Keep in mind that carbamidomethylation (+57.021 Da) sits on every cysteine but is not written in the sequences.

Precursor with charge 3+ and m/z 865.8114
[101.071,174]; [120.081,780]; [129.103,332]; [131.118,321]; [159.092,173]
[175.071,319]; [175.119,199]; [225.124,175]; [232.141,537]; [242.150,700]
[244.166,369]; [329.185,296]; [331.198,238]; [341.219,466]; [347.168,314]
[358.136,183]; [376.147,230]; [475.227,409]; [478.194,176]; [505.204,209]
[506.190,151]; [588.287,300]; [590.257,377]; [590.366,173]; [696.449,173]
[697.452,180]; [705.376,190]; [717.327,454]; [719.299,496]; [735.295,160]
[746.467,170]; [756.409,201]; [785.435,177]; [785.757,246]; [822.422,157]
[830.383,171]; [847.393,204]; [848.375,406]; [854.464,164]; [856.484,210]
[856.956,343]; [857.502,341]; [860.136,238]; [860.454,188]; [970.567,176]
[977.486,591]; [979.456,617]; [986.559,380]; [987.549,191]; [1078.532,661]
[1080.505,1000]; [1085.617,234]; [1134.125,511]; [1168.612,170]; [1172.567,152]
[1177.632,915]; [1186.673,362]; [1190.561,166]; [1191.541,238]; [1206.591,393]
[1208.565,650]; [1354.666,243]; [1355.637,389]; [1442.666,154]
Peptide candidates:
#1 LQSPDDERKQIVTVEGGLSVISPK | 0.90
Chemical formula: C112H191N31O39
Mass error: +8.0 ppm
Matched intensity: 30%
Cleavages seen: 9 of 23
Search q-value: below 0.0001
Order not shown by the fragments: L1-Q2, P4-D6, E7-V12, G16-I21, P23-K24
Fragment assignments: 101.071 = imm(Q); 129.103 = y1-H2O; 225.124 = b2-NH3; 242.150 = b2; 244.166 = y2; 329.185 = b3; 331.198 = y3; 341.219 = internal-QIV; 705.376 = b12++; 857.502 = y9; 860.136 = precursor-NH3+++; 970.567 = y18++; 986.559 = y10; 1085.617 = y11; 1134.125 = y21++; 1168.612 = y22-H2O++; 1177.632 = y22++; 1186.673 = y12

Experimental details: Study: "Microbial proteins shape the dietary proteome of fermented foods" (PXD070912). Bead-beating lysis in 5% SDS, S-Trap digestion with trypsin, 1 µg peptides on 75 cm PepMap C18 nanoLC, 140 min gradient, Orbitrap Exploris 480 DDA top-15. Experimental condition: material: tempeh; extract: SDS lysate, S-Trap tryptic peptides. Enzymatic digestion was performed using trypsin. Mass spectrometer Orbitrap Exploris 480, fragmentation HCD.